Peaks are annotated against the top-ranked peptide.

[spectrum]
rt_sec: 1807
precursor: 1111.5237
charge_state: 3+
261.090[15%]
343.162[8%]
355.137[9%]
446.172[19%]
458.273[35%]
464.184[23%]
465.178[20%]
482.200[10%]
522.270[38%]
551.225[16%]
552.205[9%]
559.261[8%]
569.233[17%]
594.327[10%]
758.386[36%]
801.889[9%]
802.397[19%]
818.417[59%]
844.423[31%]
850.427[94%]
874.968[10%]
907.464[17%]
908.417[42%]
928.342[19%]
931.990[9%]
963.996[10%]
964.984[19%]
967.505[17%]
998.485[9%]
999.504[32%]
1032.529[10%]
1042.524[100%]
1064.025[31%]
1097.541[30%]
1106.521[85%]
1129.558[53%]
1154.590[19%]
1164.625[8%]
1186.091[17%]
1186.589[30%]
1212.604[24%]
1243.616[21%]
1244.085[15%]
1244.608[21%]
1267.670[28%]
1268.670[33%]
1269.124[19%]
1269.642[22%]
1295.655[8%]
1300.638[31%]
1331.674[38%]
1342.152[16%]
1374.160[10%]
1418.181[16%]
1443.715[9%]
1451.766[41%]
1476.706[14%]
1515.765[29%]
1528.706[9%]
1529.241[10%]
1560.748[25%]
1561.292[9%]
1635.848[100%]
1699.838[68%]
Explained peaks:
- 522.270: y4
- 908.417: y8
- 1106.521: y10 +PT
- 1331.674: y12 +PK
- 1515.765: y14 +PS
- 758.386: y14++
- 801.889: y15++ +S
- 1699.838: y16 +P
- 850.427: y16++
- 963.996: y18++ +NL
- 999.504: y19++ +A
- 1064.025: y20++ +E
- 1129.558: y21++ +M
- 1186.091: y22++ +I
- 1243.616: y23++ +D
- 1300.638: y24++ +N
- 1374.160: y25++ +F
- 458.273: y4-CH4SO
- 844.423: y8-CH4SO
- 1042.524: y10-CH4SO
- 1267.670: y12-CH4SO
- 1451.766: y14-CH4SO
- 1635.848: y16-CH4SO
- 931.990: y18-CH4SO++
- 967.505: y19-CH4SO++
- 482.200: b5-NH3
- 569.233: b6-NH3
- 261.090: int(ME)
- 343.162: int(NDI)
- 446.172: int(MEAN)
- 594.327: int(PSPSPK)
- 1186.589: y22++ isotope
- 1268.670: y12-CH4SO isotope
Plausible peptides:
1. NVGNNSFNDIMEANLPSPSPKPTPSSDM[Oxidation]TVR - 0.99
Modifications: oxidation on M28
Chemical formula: C139H222N40O51S2
Monoisotopic mass: 3331.5449 Da
Explained intensity: 69%
Backbone bonds with an ion: 15 of 30
Order not shown by the fragments: N1-S6, N14-L15, P18-S19, P20-K21, P22-T23, P24-D27, M28-R31

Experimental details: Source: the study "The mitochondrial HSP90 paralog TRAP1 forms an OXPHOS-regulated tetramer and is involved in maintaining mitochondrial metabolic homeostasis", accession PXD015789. Sample organism: Homo sapiens. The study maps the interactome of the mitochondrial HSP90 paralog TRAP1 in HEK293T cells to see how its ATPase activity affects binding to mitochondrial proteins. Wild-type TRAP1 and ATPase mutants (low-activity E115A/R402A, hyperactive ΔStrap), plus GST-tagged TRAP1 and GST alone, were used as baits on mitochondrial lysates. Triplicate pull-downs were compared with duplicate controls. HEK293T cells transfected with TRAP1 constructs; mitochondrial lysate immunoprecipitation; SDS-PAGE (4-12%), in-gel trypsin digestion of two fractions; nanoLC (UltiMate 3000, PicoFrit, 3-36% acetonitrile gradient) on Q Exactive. Experimental condition: strain: HEK293T; material: mitochondrial lysate pull-down; treatment: bait: TRAP1 E115A/R402A (low ATPase). The digestion used trypsin. Recorded with HCD fragmentation (instrument: Q Exactive).